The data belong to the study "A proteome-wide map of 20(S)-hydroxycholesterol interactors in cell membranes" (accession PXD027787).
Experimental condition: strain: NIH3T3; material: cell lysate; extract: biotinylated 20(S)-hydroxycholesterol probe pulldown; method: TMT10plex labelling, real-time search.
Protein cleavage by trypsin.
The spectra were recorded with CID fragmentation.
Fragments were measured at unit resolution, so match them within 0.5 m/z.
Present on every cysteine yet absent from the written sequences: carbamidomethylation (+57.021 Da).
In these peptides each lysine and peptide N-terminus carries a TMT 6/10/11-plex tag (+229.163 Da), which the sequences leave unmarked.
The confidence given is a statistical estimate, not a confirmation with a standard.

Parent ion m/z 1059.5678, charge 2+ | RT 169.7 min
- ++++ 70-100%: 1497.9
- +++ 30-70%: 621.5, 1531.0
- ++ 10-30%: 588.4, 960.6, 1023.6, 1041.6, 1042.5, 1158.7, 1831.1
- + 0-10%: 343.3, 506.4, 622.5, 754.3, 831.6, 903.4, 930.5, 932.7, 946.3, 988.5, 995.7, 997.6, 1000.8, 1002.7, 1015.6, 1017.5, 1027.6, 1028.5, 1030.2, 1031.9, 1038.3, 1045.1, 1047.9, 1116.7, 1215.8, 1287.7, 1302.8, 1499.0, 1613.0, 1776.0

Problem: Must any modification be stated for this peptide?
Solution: No, there is none to report.

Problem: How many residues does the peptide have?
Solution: Residues: 17.

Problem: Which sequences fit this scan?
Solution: LYDPLEGVVSIDGQDIR
Certainty: 99%

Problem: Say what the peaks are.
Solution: b1 (343.3), b2 (506.4), y5 (588.4), b3 (621.5), b3 isotope (622.5), b5 (831.6), y8 (903.4), a6 (932.7), b6 (960.6), y9 (1002.7), b7 (1017.5), b8 (1116.7), y11 (1158.7), b9 (1215.8), y12 (1287.7), b10 (1302.8), y14 (1497.9), y14 isotope (1499.0), b12 (1531.0), y15 (1613.0), y16 (1776.0), b15 (1831.1)